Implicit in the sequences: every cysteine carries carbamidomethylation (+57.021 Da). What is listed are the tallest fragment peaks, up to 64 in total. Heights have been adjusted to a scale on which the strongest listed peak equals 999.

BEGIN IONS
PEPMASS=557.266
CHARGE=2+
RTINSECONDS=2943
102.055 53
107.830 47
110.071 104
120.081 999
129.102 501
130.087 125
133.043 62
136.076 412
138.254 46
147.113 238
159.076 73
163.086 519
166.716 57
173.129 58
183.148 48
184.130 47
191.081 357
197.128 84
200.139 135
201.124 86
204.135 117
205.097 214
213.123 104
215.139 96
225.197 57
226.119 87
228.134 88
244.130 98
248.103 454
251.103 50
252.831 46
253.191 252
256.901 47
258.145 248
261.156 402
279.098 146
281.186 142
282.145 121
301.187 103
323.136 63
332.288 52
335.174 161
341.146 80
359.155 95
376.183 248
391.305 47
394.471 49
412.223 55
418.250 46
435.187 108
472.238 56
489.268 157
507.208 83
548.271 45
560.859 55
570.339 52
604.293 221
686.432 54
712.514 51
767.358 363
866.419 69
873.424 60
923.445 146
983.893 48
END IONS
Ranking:
* [Carbamyl]-FGVYDIDNK, probability 0.99
Mods: carbamylation on the N-terminus
Monoisotopic mass: 1112.5138 Da
Intensity explained: 62%
Bonds covered: 8 of 8
Source protein: Copine-3 (CPNE3, O75131)
Observed mass: 1112.517 Da
Order not fixed by the main ion series: none
Fragment matches: F immonium 120.081, a1 163.086, y1-H2O 129.102, b2 248.103, Y immonium 136.076, y2 261.156, y6 767.358, b1 191.081, y3 376.183, y1 147.113, y5 604.293, y4 489.268, y8 923.445, internal-YD 279.098, y1-NH3 130.087, internal-GVYD 435.187, y2-NH3 244.130, y3-NH3 359.155, internal-YDID 507.208, y7 866.419, y4-NH3 472.238, internal-YD-CO 251.103

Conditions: Biological source: Homo sapiens. Conditions of this sample: clinical group: histologically normal; time: adult; material: lung; extract: basic reversed-phase peptide fractionation; method: basic reversed-phase fractionation, LTQ Orbitrap Velos; fraction: 05. Protease for the digest: trypsin. Dissociation method: HCD.